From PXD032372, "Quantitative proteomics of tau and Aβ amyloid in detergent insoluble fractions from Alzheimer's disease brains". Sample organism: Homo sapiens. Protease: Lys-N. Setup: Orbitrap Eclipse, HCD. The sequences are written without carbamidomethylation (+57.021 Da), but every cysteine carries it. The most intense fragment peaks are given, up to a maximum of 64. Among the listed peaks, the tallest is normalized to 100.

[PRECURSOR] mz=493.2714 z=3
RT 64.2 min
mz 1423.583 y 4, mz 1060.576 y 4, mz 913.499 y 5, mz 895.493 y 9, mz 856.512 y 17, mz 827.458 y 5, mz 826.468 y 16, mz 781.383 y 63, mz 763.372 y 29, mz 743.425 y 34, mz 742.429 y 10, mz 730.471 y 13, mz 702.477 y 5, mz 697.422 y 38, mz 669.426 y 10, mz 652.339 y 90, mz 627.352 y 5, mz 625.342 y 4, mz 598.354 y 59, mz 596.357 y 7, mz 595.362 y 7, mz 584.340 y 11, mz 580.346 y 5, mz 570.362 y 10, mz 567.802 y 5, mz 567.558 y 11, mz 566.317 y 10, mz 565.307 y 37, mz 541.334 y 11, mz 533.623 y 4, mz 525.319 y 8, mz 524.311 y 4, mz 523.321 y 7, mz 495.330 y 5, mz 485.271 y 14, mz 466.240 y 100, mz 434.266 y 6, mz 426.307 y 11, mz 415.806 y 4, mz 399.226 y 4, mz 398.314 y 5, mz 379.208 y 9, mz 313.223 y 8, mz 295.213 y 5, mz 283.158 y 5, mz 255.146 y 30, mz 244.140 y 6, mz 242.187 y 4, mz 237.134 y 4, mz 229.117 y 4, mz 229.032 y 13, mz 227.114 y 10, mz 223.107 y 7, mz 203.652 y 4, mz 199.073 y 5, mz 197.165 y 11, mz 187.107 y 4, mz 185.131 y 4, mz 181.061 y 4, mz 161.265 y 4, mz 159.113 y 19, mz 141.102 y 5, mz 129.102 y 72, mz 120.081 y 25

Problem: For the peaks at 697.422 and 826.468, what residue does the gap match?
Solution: The distance between the peaks is 129.046, which fits the residue mass of glutamate (E), 129.043.

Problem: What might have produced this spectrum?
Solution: KAIIDGVESVSRFG
Confidence in the match: 0.99

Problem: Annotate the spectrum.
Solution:
imm. F: 120.08
internal SV-CO: 159.11
internal SV: 187.11
y2: 223.11
internal ID: 229.12
internal SR: 244.14
y5 2+: 283.16
b3-H2O: 295.21
b3: 313.22
y3: 379.21
a4: 398.31
internal IIDG: 399.23
b4: 426.31
y4: 466.24
b5-H2O: 523.32
b5-NH3: 524.31
b5: 541.33
y5: 565.31
a6: 570.36
b6-H2O: 580.35
b6: 598.35
y6: 652.34
a7: 669.43
b7: 697.42
y7-H2O: 763.37
y7: 781.38
b8: 826.47
b9-H2O: 895.49
b9: 913.50